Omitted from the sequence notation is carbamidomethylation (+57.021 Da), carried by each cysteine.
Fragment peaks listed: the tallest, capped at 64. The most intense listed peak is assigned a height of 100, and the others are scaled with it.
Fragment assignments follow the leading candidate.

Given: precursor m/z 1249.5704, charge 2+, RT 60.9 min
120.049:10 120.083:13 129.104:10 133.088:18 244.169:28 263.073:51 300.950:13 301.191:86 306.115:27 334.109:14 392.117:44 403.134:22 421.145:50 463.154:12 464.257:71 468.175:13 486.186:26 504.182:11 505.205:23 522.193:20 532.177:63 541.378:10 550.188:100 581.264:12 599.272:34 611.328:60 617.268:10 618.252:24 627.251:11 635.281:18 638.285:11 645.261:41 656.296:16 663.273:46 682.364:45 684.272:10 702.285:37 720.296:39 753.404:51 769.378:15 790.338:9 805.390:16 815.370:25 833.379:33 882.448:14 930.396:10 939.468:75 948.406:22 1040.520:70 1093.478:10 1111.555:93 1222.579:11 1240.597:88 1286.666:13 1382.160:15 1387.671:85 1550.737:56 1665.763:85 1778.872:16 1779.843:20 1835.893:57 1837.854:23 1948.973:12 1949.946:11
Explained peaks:
244.17  y2+
301.19  y3+
464.26  y4+
611.33  y5+
682.36  y6+
753.40  y7+
882.45  y8+
939.47  y9+
1040.52  y10+
1111.56  y11+
1240.60  y12+
1387.67  y13+
1550.74  y14+
1665.76  y15+
1948.97  y18+
306.12  b3+
421.15  b4+
550.19  b5+
663.27  b6+
720.30  b7+
833.38  b8+
948.41  b9+
129.10  y1-H2O+
1222.58  y12-H2O+
403.13  b4-H2O+
486.19  b5-CH4SO+
532.18  b5-H2O+
599.27  b6-CH4SO+
645.26  b6-H2O+
656.30  b7-CH4SO+
702.29  b7-H2O+
769.38  b8-CH4SO+
815.37  b8-H2O+
930.40  b9-H2O+
522.19  a5+
635.28  a6+
805.39  a8+
263.07  internal M(+15.99)D
334.11  internal AM(+15.99)D
392.12  internal M(+15.99)DE
463.15  internal AM(+15.99)DE
505.21  internal M(+15.99)DEL
120.08  imm(F)
Ranking:
1. SAM(+15.99)DELGLDYFEATGEAAFYGPK [firm, 99%]
Error: +10.7 ppm; Explained intensity: 84%; Cleavages seen: 19 of 22; Protein match: Threonine--tRNA ligase (thrS, A0AAW9KAG6); Location: 449-471; Observed mass: 2497.126 Da; Residues whose order the peaks leave open: S1-M3, P22-K23

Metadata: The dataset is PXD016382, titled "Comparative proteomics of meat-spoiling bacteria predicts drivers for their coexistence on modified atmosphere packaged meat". Conditions of this sample: material: bacterial cells; medium: meat simulation medium; time: exponential growth phase. The peptides result from digestion with trypsin. Instrument: Q Exactive HF-X (fragmentation by HCD).